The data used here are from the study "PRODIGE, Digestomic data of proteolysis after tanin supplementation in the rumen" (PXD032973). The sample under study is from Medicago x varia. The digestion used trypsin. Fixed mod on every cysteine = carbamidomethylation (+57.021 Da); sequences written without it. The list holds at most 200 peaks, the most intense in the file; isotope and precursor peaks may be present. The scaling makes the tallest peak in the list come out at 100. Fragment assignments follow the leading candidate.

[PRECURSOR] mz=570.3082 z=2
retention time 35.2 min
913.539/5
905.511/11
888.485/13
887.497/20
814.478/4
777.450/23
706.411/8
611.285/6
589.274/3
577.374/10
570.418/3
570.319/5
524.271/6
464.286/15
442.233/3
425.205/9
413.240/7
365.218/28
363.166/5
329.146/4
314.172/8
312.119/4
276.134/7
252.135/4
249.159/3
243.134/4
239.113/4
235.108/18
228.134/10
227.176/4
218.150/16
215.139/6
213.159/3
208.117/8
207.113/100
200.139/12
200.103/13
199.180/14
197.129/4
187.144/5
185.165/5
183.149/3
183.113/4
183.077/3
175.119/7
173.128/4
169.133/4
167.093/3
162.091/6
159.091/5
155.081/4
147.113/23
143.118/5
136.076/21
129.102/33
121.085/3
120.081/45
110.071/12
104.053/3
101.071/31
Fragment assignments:
ion	m/z
Imm-Q	101.071
Imm-F	120.081
Imm-F iso1	121.085
y1-H2O	129.102
y1	147.113
internal LV-CO	185.165
internal QA	200.103
y2-H2O	200.139
a2	207.113
a2 iso1	208.117
internal LV	213.159
internal EL-CO	215.139
y2	218.150
b2	235.108
internal EL	243.134
internal FQ	276.134
internal AEL	314.172
internal QAE	329.146
b3	363.166
y3	365.218
internal AELV	413.240
internal QAEL	442.233
y4	464.286
y5	577.374
y6	706.411
y7	777.450
y8-H2O	887.497
y8-NH3	888.485
y8	905.511
Leading candidate: SFQAELVFAK (confidence 99%)
PTMs: none
Chemical formula: C54H82N12O15
Monoisotopic mass: 1138.6023 Da
Error: -0.4 ppm
Share of listed intensity explained: 73%
Bond coverage: 8 of 9
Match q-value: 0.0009
Precursor neutral mass: 1138.602 Da
Order not fixed by the main ion series: S1-F2